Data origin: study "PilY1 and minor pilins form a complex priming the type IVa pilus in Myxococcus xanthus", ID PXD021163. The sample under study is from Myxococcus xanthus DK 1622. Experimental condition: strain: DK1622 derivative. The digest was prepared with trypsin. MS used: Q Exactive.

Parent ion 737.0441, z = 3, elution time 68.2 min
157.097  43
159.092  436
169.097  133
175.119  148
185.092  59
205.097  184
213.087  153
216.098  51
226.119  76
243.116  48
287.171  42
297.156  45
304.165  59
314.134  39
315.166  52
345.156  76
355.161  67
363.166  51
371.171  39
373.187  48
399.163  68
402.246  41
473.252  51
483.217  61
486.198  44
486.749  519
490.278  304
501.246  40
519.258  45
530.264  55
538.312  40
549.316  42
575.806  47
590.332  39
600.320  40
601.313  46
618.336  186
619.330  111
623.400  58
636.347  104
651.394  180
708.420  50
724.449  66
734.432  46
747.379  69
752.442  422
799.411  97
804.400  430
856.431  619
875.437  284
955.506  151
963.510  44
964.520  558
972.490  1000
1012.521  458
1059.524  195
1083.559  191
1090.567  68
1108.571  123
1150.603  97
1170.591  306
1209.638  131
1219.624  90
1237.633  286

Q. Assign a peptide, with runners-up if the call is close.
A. RPNIGITPDWSPAGEQPFAR - 0.99

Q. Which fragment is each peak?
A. y1 (175.119) | y4 (490.278) | y5 (618.336) | y6 (747.379) | y7 (804.400) | y8 (875.437) | y9 (972.490) | y9²⁺ (486.749) | y10 (1059.524) | y10²⁺ (530.264) | b5 (538.312) | b6 (651.394) | b7 (752.442) | b9 (964.520) | b10 (1150.603) | b10²⁺ (575.806) | b11 (1237.633) | y4-NH3 (473.252) | y5-NH3 (601.313) | b7-H2O (734.432) | b11-H2O (1219.624) | a6 (623.400) | a7 (724.449) | a11 (1209.638) | internal SP-CO (157.097) | internal PA (169.097) | internal SP (185.092) | internal PD (213.087) | internal QP (226.119) | internal TPD (314.134) | internal EQP (355.161) | internal WSP (371.171) | internal QPF (373.187) | internal PDW (399.163) | internal PAGEQ (483.217) | internal PDWS (486.198) | immonium W (159.092)
Probably mixed in: FGVSAGVGYSFGAVR (2+), giving b2 (205.097) | b3 (304.165) | y4 (402.246) | b6 (519.258) | y5 (549.316) | y6 (636.347) | y7 (799.411) | y8 (856.431) | y9 (955.506) | y10 (1012.521) | y11 (1083.559) | y12 (1170.591)